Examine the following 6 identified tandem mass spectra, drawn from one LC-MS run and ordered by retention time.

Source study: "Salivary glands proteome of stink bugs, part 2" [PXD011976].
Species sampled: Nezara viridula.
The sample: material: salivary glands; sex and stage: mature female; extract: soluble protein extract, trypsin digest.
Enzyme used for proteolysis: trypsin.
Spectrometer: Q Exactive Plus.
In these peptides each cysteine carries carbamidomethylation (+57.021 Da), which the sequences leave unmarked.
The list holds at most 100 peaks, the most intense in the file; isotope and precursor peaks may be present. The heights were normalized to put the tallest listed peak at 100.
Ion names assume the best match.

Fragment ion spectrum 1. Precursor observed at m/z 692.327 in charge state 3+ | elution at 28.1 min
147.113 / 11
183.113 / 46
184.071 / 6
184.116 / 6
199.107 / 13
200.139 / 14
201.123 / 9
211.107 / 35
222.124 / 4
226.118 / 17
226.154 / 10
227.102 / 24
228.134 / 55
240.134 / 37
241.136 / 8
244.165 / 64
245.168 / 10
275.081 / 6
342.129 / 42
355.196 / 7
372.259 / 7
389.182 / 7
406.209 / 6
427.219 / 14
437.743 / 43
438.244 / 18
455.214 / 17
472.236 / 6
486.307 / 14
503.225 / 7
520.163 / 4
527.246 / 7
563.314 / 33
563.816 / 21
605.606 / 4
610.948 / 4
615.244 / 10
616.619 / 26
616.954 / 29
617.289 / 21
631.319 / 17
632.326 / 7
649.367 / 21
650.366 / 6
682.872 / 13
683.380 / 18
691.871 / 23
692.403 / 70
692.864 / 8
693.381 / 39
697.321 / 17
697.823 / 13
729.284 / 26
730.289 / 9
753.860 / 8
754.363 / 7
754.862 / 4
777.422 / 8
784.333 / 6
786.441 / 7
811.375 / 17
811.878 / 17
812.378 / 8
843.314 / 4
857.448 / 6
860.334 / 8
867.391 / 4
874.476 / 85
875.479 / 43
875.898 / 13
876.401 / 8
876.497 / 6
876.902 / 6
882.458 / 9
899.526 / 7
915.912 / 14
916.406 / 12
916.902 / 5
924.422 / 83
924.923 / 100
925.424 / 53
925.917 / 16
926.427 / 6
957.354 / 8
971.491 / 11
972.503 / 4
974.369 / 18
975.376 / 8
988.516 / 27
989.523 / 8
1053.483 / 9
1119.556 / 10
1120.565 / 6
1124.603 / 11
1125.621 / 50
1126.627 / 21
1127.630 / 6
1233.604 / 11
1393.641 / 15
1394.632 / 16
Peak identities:
| m/z | ion |
|---|---|
| 147.11 | y1 |
| 199.11 | internal PE-CO |
| 200.14 | a2 |
| 211.11 | b2-NH3 |
| 226.12 | internal PQ |
| 226.15 | y2-H2O |
| 227.10 | internal PE |
| 228.13 | b2 |
| 244.17 | y2 |
| 245.17 | y2 M+1 |
| 275.08 | internal CN |
| 342.13 | internal PED |
| 372.26 | y3 |
| 389.18 | internal PQY |
| 406.21 | internal YNK |
| 437.74 | y7(2+) |
| 438.24 | y7(2+) M+1 |
| 455.21 | internal PEDI |
| 486.31 | y4 |
| 503.23 | internal NPQY |
| 520.16 | internal CNMN |
| 615.24 | internal PEDIC |
| 616.62 | y15(3+) |
| 616.95 | y15(3+) M+1 |
| 617.29 | y15(3+) M+2 |
| 631.32 | internal PQYNK |
| 632.33 | internal PQYNK M+1 |
| 649.37 | y5 |
| 650.37 | y5 M+1 |
| 697.32 | y11(2+) |
| 697.82 | y11(2+) M+1 |
| 729.28 | internal PEDICN |
| 730.29 | internal PEDICN M+1 |
| 753.86 | y12(2+) |
| 754.36 | y12(2+) M+1 |
| 754.86 | y12(2+) M+2 |
| 777.42 | y6 |
| 811.38 | y13(2+) |
| 811.88 | y13(2+) M+1 |
| 812.38 | y13(2+) M+2 |
| 857.45 | y7-NH3 |
| 867.39 | y14-NH3(2+) |
| 874.48 | y7 |
| 875.48 | y7 M+1 |
| 875.90 | y14(2+) |
| 876.40 | y14(2+) M+1 |
| 876.90 | y14(2+) M+2 |
| 915.91 | y15-NH3(2+) |
| 916.41 | y15-NH3(2+) M+1 |
| 916.90 | y15-NH3(2+) M+2 |
| 924.42 | y15(2+) |
| 924.92 | y15(2+) M+1 |
| 925.42 | y15(2+) M+2 |
| 971.49 | y8-NH3 |
| 972.50 | y8-NH3 M+1 |
| 988.52 | y8 |
| 989.52 | y8 M+1 |
| 1119.56 | y9 |
| 1120.57 | y9 M+1 |
| 1233.60 | y10 |
| 1393.64 | y11 |
| 1394.63 | y11 M+1 |
Best hit: LNPEDICNMNPQYNKPK (confidence 0.99)

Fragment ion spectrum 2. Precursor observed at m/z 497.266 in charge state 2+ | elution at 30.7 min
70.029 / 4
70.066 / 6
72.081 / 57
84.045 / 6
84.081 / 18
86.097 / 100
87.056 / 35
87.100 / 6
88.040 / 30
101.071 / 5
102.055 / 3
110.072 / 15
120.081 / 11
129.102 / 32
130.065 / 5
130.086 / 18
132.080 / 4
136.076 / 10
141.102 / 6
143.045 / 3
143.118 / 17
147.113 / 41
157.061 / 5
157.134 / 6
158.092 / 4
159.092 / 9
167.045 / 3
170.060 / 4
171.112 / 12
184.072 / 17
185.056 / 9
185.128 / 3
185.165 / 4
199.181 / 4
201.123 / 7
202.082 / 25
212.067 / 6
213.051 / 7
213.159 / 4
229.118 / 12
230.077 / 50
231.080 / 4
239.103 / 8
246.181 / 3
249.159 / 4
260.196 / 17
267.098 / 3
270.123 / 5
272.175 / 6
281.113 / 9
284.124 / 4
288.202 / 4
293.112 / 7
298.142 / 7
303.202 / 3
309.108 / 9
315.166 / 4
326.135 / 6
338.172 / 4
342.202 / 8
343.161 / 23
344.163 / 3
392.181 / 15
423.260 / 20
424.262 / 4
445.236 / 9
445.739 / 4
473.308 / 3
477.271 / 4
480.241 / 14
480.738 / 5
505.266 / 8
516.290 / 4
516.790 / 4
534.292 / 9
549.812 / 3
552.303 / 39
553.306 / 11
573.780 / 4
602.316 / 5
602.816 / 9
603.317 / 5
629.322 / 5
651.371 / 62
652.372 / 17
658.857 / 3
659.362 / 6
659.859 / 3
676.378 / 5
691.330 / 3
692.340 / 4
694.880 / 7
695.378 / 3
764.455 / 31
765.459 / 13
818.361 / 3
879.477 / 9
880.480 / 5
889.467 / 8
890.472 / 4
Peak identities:
| m/z | ion |
|---|---|
| 72.08 | Imm-V |
| 84.05 | Imm-E-H2O |
| 84.08 | Imm-K-NH3 |
| 86.10 | Imm-L/I |
| 87.06 | a1 |
| 87.10 | Imm-L/I M+1 |
| 88.04 | Imm-D |
| 102.06 | Imm-E |
| 129.10 | y1-H2O |
| 130.09 | y1-NH3 |
| 136.08 | Imm-Y |
| 147.11 | y1 |
| 185.17 | internal LV-CO |
| 201.12 | internal DL-CO |
| 202.08 | a2 |
| 212.07 | b2-H2O |
| 213.05 | b2-NH3 |
| 213.16 | internal LV |
| 229.12 | internal DL |
| 230.08 | b2 |
| 231.08 | b2 M+1 |
| 260.20 | y2 |
| 293.11 | internal EY |
| 315.17 | a3 |
| 326.14 | b3-NH3 |
| 342.20 | internal LVE |
| 343.16 | b3 |
| 344.16 | b3 M+1 |
| 392.18 | internal VEY |
| 423.26 | y3 |
| 424.26 | y3 M+1 |
| 505.27 | internal LVEY |
| 534.29 | y4-H2O |
| 552.30 | y4 |
| 553.31 | y4 M+1 |
| 651.37 | y5 |
| 652.37 | y5 M+1 |
| 764.46 | y6 |
| 765.46 | y6 M+1 |
| 879.48 | y7 |
| 880.48 | y7 M+1 |
Best hit: NDLVEYIK (confidence 0.99)

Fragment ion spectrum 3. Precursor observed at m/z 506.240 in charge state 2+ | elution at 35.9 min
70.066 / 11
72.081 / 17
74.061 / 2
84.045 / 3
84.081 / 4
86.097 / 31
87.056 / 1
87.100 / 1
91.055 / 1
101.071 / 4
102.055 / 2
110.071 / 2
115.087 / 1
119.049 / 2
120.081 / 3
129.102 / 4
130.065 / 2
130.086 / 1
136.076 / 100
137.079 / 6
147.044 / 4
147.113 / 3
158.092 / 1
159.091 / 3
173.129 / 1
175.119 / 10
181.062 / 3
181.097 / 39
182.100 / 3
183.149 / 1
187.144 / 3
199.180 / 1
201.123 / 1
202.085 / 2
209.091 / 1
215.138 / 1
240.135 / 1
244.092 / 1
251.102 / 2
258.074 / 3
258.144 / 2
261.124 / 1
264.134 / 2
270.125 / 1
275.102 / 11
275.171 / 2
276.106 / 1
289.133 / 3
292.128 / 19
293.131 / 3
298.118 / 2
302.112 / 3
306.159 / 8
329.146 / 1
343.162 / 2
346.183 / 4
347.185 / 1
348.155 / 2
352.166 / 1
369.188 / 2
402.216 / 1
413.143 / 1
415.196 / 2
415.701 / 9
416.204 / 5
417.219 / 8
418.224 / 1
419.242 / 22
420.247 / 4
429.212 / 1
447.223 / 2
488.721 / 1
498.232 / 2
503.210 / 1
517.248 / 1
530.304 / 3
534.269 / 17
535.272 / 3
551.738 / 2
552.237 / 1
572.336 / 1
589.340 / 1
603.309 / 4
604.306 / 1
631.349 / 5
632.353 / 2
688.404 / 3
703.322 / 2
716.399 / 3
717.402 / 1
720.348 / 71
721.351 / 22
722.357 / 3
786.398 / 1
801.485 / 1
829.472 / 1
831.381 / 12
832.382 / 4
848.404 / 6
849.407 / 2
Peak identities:
| m/z | ion |
|---|---|
| 84.05 | Imm-Q-NH3 |
| 86.10 | Imm-L/I |
| 87.10 | Imm-L/I M+1 |
| 101.07 | Imm-Q |
| 136.08 | Imm-Y |
| 137.08 | Imm-Y M+1 |
| 158.09 | y1-NH3 |
| 159.09 | Imm-W |
| 175.12 | y1 |
| 264.13 | a2 |
| 275.10 | b2-NH3 |
| 276.11 | b2-NH3 M+1 |
| 289.13 | y2-NH3 |
| 292.13 | b2 |
| 293.13 | b2 M+1 |
| 302.11 | internal WD |
| 306.16 | y2 |
| 352.17 | y5-NH3(2+) |
| 402.22 | y3-NH3 |
| 415.20 | internal WDI |
| 415.70 | y6-H2O(2+) |
| 416.20 | y6-H2O(2+) M+1 |
| 419.24 | y3 |
| 420.25 | y3 M+1 |
| 534.27 | y4 |
| 535.27 | y4 M+1 |
| 703.32 | y5-NH3 |
| 720.35 | y5 |
| 721.35 | y5 M+1 |
| 722.36 | y5 M+2 |
| 831.38 | y6-NH3 |
| 832.38 | y6-NH3 M+1 |
| 848.40 | y6 |
| 849.41 | y6 M+1 |
Best hit: YQWDIMR (confidence 0.99)
Likely also present: QDILTSAGVTLAGNR, 3+, precursor 505.94. Ions: b2 244.09, y3 346.18, y4 417.22, y5 530.30, y6 631.35, b8 786.40

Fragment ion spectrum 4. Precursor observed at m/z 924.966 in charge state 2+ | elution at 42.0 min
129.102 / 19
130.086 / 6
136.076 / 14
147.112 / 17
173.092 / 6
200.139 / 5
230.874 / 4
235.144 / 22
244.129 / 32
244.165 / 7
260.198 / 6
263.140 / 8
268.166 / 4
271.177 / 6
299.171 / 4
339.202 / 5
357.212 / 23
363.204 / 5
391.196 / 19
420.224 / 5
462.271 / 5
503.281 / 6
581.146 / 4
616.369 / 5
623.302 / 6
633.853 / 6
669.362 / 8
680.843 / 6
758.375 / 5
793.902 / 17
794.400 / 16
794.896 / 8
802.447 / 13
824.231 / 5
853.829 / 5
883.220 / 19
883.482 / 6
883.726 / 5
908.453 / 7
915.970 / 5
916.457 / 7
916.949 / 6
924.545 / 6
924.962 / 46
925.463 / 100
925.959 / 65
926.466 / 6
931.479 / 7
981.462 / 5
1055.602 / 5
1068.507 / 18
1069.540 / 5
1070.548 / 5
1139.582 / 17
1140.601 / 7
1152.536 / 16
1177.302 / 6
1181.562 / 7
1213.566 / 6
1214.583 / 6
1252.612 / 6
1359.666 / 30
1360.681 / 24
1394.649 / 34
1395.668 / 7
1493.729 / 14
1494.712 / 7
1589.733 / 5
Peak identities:
| m/z | ion |
|---|---|
| 129.10 | y1-H2O |
| 130.09 | y1-NH3 |
| 136.08 | Imm-Y |
| 147.11 | y1 |
| 235.14 | a2 |
| 260.20 | y2 |
| 263.14 | b2 |
| 357.21 | y3-NH3 |
| 363.20 | a4 |
| 391.20 | b4 |
| 503.28 | y4 |
| 616.37 | y5 |
| 758.38 | y13(2+) |
| 793.90 | y14(2+) |
| 794.40 | y14(2+) M+1 |
| 794.90 | y14(2+) M+2 |
| 802.45 | y6 |
| 915.97 | precursor-H2O(2+) |
| 916.46 | precursor-NH3(2+) |
| 924.96 | precursor(2+) |
| 925.46 | precursor(2+) M+1 |
| 925.96 | precursor(2+) M+2 |
| 926.47 | precursor(2+) M+3 |
| 931.48 | y7 |
| 1139.58 | y9 |
| 1359.67 | y11 |
| 1589.73 | b14 |
Best hit: VYAGVGYAHEWIENIK (confidence 0.99)

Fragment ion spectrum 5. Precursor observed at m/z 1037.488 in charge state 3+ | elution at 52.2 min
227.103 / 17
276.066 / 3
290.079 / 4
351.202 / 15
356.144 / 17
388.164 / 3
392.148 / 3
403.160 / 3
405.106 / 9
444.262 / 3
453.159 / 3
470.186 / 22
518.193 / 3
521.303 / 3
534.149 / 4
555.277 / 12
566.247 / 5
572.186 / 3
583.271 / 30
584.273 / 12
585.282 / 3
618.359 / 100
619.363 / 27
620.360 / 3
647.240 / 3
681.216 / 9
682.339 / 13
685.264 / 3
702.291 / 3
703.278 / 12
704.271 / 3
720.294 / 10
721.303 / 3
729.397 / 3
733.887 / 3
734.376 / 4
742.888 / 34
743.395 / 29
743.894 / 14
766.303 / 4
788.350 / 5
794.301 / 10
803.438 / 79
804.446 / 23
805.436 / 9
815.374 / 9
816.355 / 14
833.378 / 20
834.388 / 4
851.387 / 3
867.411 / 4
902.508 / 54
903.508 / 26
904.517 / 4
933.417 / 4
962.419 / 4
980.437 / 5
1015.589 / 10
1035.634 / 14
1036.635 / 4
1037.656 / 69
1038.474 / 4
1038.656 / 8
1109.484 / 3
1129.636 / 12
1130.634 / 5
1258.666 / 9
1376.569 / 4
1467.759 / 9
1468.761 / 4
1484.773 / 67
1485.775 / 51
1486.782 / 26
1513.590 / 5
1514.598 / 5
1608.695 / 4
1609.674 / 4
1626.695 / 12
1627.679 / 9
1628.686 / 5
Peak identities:
| m/z | ion |
|---|---|
| 227.10 | internal PE |
| 276.07 | internal DC |
| 290.08 | internal CE |
| 351.20 | y3 |
| 356.14 | internal PEE |
| 388.16 | internal CNL |
| 403.16 | internal CEI |
| 405.11 | internal EDC |
| 470.19 | internal PEEN |
| 518.19 | internal DCEI |
| 521.30 | y5 |
| 534.15 | internal EDCE |
| 583.27 | internal PEENL |
| 584.27 | internal PEENL M+1 |
| 585.28 | internal PEENL M+2 |
| 618.36 | y6 |
| 619.36 | y6 M+1 |
| 682.34 | internal PEENLV |
| 702.29 | b7-H2O |
| 703.28 | b7-NH3 |
| 720.29 | b7 |
| 721.30 | b7 M+1 |
| 729.40 | y7-NH3 |
| 733.89 | y14-H2O(2+) |
| 734.38 | y14-NH3(2+) |
| 742.89 | y14(2+) |
| 743.40 | y14(2+) M+1 |
| 743.89 | y14(2+) M+2 |
| 803.44 | y8 |
| 804.45 | y8 M+1 |
| 815.37 | b8-H2O |
| 816.36 | b8-NH3 |
| 833.38 | b8 |
| 834.39 | b8 M+1 |
| 902.51 | y9 |
| 903.51 | y9 M+1 |
| 904.52 | y9 M+2 |
| 980.44 | b9 |
| 1015.59 | y10 |
| 1109.48 | b10 |
| 1129.64 | y11 |
| 1130.63 | y11 M+1 |
| 1258.67 | y12 |
| 1467.76 | y14-NH3 |
| 1468.76 | y14-NH3 M+1 |
| 1484.77 | y14 |
| 1485.78 | y14 M+1 |
| 1486.78 | y14 M+2 |
| 1513.59 | b13 |
| 1514.60 | b13 M+1 |
Best hit: GSSTCNLIFEDCEIPEENLVGQPGLGFK (confidence 0.99)

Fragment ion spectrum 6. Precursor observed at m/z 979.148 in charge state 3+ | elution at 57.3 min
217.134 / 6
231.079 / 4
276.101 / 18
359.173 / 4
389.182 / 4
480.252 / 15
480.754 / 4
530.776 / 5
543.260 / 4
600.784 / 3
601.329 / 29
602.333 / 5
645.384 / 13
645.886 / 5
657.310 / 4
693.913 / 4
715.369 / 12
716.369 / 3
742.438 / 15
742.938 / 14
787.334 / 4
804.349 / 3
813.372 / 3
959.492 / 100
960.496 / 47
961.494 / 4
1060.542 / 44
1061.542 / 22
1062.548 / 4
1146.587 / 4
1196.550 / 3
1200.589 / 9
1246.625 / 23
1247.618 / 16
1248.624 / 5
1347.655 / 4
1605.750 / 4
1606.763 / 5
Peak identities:
| m/z | ion |
|---|---|
| 276.10 | b3 |
| 359.17 | internal PFN |
| 389.18 | b4 |
| 480.25 | y8(2+) |
| 480.75 | y8(2+) M+1 |
| 530.78 | y9(2+) |
| 543.26 | b6-H2O |
| 601.33 | y5 |
| 602.33 | y5 M+1 |
| 657.31 | b7-H2O |
| 715.37 | y6 |
| 716.37 | y6 M+1 |
| 787.33 | b8-NH3 |
| 804.35 | b8 |
| 959.49 | y8 |
| 960.50 | y8 M+1 |
| 961.49 | y8 M+2 |
| 1060.54 | y9 |
| 1061.54 | y9 M+1 |
| 1062.55 | y9 M+2 |
| 1246.63 | y10 |
| 1247.62 | y10 M+1 |
| 1248.62 | y10 M+2 |
| 1347.66 | y11 |
| 1605.75 | y14 |
| 1606.76 | y14 M+1 |
Best hit: SGMITANELQTALSNGTWTPFNPETVR (confidence 0.90)